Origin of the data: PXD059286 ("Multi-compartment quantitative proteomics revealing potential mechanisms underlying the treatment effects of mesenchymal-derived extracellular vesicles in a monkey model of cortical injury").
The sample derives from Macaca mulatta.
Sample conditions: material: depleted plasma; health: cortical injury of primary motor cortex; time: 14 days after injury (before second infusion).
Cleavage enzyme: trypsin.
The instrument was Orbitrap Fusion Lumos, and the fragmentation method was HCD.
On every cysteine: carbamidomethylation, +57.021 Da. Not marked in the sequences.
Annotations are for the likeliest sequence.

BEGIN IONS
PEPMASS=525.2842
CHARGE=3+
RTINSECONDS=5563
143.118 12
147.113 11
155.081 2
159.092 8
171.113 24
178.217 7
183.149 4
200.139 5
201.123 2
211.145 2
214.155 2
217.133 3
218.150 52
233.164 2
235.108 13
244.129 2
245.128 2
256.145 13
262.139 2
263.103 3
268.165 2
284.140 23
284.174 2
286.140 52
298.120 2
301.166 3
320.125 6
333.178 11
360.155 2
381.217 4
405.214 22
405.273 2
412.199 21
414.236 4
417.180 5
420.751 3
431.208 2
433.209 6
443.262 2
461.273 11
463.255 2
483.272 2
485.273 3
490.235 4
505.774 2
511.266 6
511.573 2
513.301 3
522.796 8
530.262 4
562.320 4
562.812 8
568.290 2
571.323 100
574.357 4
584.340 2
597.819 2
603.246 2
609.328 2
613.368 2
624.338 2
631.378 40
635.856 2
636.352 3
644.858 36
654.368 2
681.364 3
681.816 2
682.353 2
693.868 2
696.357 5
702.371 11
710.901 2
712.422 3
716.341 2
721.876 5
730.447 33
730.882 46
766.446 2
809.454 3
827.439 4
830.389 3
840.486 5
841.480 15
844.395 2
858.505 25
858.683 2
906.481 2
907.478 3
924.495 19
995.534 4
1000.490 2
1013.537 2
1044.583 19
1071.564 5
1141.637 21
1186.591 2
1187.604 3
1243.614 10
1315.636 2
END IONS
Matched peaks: 147.11 y_1 +K; 218.15 y_2 +A; 333.18 y_3 +D; 461.27 y_4 +K; 574.36 y_5 +I; 631.38 y_6 +G; 730.45 y_7 +V; 858.51 y_8 +Q; 1044.58 y_9 +W; 522.80 y_9²⁺; 1141.64 y_10 +P; 571.32 y_10²⁺; 644.86 y_11²⁺ +F; 702.37 y_12²⁺ +D; 730.88 y_13²⁺ +G; 171.11 b_2 +LG; 286.14 b_3 +D; 433.21 b_4 +F; 530.26 b_5 +P; 716.34 b_6 +W; 844.40 b_7 +Q; 1000.49 b_9 +VG; 200.14 y_2-H2O; 201.12 y_2-NH3; 443.26 y_4-H2O; 613.37 y_6-H2O; 841.48 y_8-NH3; 420.75 y_8-H2O²⁺; 562.32 y_10-H2O²⁺; 562.81 y_10-NH3²⁺; 635.86 y_11-H2O²⁺; 721.88 y_13-H2O²⁺; 143.12 a_2; 405.21 a_4; 217.13 int FP-CO; 235.11 int DF-CO; 244.13 int KD; 245.13 int FP; 256.15 int PW-CO; 263.10 int DF; 284.14 int PW; 320.13 int GDF; 360.16 int DFP; 412.20 int PWQ; 414.24 int GIKD; 417.18 int GDFP; 431.21 int FPW; 511.27 int PWQV; 568.29 int PWQVG; 159.09 immonium W; 636.35 y_11-H2O²⁺ isotope
Rank 1: LGDFPWQVGIKDAK (confidence 0.99)
Formula: C74H112N18O20
Mass error: +0.5 ppm
Matched intensity: 82%
Neutral mass: 1572.831 Da
Order not shown by the fragments: none
Likely interfering peptide: GPLLKQELSSFIDK (3+), giving 155.08 b_2; 262.14 y_2; 268.17 b_3; 609.33 y_5; 696.36 y_6; 766.45 b_7